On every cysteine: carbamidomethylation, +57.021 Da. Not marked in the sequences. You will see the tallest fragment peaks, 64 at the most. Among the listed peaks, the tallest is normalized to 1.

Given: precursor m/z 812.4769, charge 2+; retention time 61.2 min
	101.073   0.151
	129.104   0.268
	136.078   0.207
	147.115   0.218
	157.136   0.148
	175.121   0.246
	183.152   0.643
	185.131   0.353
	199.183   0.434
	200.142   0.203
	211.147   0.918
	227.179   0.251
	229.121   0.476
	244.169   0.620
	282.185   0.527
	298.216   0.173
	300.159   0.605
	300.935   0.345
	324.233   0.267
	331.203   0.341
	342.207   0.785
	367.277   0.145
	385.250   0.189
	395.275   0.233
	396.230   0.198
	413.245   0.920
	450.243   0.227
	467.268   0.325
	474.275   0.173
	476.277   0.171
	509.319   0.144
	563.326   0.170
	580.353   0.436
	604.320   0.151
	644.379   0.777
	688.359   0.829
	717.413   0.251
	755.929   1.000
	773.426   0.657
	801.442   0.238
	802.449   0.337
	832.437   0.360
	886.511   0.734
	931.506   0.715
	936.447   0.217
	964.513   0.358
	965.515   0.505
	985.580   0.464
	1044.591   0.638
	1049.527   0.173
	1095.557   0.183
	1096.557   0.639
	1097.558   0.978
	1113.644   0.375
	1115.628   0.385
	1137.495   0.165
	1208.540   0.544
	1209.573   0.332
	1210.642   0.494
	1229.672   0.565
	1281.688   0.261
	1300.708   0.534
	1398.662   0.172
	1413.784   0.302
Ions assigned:
147.115: y1
244.169: y2
331.203: y3
604.320: y5
717.413: y6
832.437: y7
931.506: y8
1044.591: y9
1115.628: y10
1229.672: y11
1300.708: y12
755.929: y14^2
211.147: b2
324.233: b3
509.319: b5
580.353: b6
129.104: y1-H2O
563.326: b6-NH3
183.152: a2
282.185: int(PLA)
396.230: int(PLAN)
467.268: int(PLANA)
Top hit: IPLANAIVDLCLSPK
Match probability: 90%
Molecular formula: C73H126N18O21S | Theoretical neutral mass: 1622.9066 Da | Matched intensity: 37% | Bond coverage: 13 of 14 | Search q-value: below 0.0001 | Protein's organism: Carnobacterium divergens | Order taken from the database: C11-L12
Apparently also in the isolation window: IDLAIMYLPDESIK (2+), giving b2 229.121, b3 342.207, b4 413.245, y4 476.277, y6 688.359, y7 801.442, y8 964.513, y9 1095.557

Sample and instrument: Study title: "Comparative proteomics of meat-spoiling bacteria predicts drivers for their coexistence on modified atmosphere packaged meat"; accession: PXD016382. Sample details: material: bacterial cells; medium: meat simulation medium; time: exponential growth phase. The peptides result from digestion with trypsin. Instrument: Q Exactive HF-X; fragmentation: HCD.